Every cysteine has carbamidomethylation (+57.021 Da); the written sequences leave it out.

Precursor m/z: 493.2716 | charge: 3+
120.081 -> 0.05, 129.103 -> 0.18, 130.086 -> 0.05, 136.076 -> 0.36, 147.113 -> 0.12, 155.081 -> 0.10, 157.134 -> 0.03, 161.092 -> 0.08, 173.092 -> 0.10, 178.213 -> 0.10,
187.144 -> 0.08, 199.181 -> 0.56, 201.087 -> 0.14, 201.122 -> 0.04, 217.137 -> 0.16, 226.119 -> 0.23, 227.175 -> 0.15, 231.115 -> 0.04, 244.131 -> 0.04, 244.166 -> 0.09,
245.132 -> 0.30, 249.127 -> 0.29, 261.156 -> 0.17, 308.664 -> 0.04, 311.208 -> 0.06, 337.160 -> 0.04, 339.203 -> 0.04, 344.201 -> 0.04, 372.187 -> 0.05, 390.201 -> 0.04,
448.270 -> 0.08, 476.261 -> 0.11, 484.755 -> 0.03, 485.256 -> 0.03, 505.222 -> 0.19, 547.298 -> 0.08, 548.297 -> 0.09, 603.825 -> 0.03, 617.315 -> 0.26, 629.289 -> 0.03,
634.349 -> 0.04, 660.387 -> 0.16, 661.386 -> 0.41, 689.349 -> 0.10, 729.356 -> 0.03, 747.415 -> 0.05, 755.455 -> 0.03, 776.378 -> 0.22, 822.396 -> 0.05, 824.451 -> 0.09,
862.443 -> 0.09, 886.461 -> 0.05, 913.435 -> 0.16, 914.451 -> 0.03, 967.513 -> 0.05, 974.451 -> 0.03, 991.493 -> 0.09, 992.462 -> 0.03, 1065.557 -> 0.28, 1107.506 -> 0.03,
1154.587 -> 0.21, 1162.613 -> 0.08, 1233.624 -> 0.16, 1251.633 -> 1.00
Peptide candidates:
  LLPGALHSAIN(+0.98)ENK (prob. 0.99)
Formula: C65H108N18O21
Calculated monoisotopic mass: 1476.7936 Da
Precursor error: -0.5 ppm
Precursor neutral mass: 1476.793 Da
Assigned peaks:
120.081 -> 0.05 (?), 129.103 -> 0.18 (y(1)-18), 130.086 -> 0.05 (y(1)-17), 136.076 -> 0.36 (?), 147.113 -> 0.12 (y(1)), 155.081 -> 0.10 (internal PG), 157.134 -> 0.03 (?), 161.092 -> 0.08 (?), 173.092 -> 0.10 (?), 178.213 -> 0.10 (?),
187.144 -> 0.08 (?), 199.181 -> 0.56 (a(2)), 201.087 -> 0.14 (?), 201.122 -> 0.04 (?), 217.137 -> 0.16 (?), 226.119 -> 0.23 (internal PGA), 227.175 -> 0.15 (b(2)), 231.115 -> 0.04 (?), 244.131 -> 0.04 (y(2)-17), 244.166 -> 0.09 (?),
245.132 -> 0.30 (?), 249.127 -> 0.29 (?), 261.156 -> 0.17 (y(2)), 308.664 -> 0.04 (?), 311.208 -> 0.06 (?), 337.160 -> 0.04 (?), 339.203 -> 0.04 (internal LPGA), 344.201 -> 0.04 (?), 372.187 -> 0.05 (y(3)-18), 390.201 -> 0.04 (y(3)),
448.270 -> 0.08 (?), 476.261 -> 0.11 (internal PGALH), 484.755 -> 0.03 (?), 485.256 -> 0.03 (?), 505.222 -> 0.19 (y(4)), 547.298 -> 0.08 (?), 548.297 -> 0.09 (?), 603.825 -> 0.03 (?), 617.315 -> 0.26 (y(12)-18^2+), 629.289 -> 0.03 (?),
634.349 -> 0.04 (?), 660.387 -> 0.16 (?), 661.386 -> 0.41 (?), 689.349 -> 0.10 (y(6)), 729.356 -> 0.03 (?), 747.415 -> 0.05 (?), 755.455 -> 0.03 (?), 776.378 -> 0.22 (y(7)), 822.396 -> 0.05 (?), 824.451 -> 0.09 (?),
862.443 -> 0.09 (?), 886.461 -> 0.05 (?), 913.435 -> 0.16 (y(8)), 914.451 -> 0.03 (?), 967.513 -> 0.05 (?), 974.451 -> 0.03 (?), 991.493 -> 0.09 (?), 992.462 -> 0.03 (?), 1065.557 -> 0.28 (?), 1107.506 -> 0.03 (?),
1154.587 -> 0.21 (y(11)), 1162.613 -> 0.08 (?), 1233.624 -> 0.16 (y(12)-18), 1251.633 -> 1.00 (y(12))

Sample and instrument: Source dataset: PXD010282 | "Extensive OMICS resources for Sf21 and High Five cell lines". Species in the dataset: Spodoptera frugiperda and Trichoplusia ni. Conditions of this sample: strain: High Five; material: cells; extract: tryptic peptides, high pH reversed-phase prefractionated; method: MaxQuant Andromeda peak list, HCD FTMS. Proteins were digested with trypsin. The software merged each recognised isotope cluster into one peak at charge 1.